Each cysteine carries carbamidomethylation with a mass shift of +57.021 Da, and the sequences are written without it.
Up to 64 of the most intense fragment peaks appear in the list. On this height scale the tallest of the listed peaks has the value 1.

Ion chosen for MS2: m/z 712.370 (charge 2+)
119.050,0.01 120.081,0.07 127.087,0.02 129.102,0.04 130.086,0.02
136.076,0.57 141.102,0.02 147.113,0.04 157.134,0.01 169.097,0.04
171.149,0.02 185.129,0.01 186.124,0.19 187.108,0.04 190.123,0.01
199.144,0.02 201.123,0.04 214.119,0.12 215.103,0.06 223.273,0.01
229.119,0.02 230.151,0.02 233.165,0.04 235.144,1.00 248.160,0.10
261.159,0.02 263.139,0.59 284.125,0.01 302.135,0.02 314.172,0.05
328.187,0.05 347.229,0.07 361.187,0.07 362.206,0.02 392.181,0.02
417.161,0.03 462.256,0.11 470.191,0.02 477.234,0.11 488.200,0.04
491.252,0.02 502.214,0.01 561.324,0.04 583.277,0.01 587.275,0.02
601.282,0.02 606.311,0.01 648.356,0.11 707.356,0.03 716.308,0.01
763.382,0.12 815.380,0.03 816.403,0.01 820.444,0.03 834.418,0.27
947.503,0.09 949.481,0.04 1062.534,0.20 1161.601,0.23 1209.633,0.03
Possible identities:
1. YVVDIADSVDVTK (prob. 0.99)
Calculated mass: 1422.7242 Da
Intensity explained: 82%
Bonds covered: 11 of 12
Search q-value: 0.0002
Precursor neutral mass: 1422.725 Da
Stretches of unproven order: Y1-V2
Interpreted peaks:
147.113: y1
248.160: y2
347.229: y3
462.256: y4
561.324: y5
648.356: y6
763.382: y7
834.418: y8
947.503: y9
1062.534: y10
1161.601: y11
263.139: b2
362.206: b3
477.234: b4
129.102: y1-18
130.086: y1-17
230.151: y2-18
816.403: y8-18
235.144: a2
157.134: IA-28 internal
169.097: SV-18 internal
171.149: VV-28 internal
185.129: IA internal
187.108: SV internal
199.144: VV internal
201.123: VT internal
215.103: VD internal
229.119: DI internal
284.125: DSV-18 internal
302.135: DSV internal
314.172: VVD internal
328.187: VDI internal
417.161: DSVD internal
136.076: Imm-Y

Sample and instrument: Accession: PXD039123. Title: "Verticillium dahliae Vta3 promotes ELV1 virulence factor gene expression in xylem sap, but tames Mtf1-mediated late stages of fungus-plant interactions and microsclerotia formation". Species sampled: Verticillium dahliae JR2. Sample conditions: strain: JR2; material: mycelium; medium: potato dextrose medium; time: 5 days growth; extract: GFP-Trap pull-down eluate. Enzyme used for proteolysis: trypsin. What were the spectra measured on? Q Exactive HF. Peaks come from MaxQuant's processed lists, in which most multiply charged fragments are given as 1+.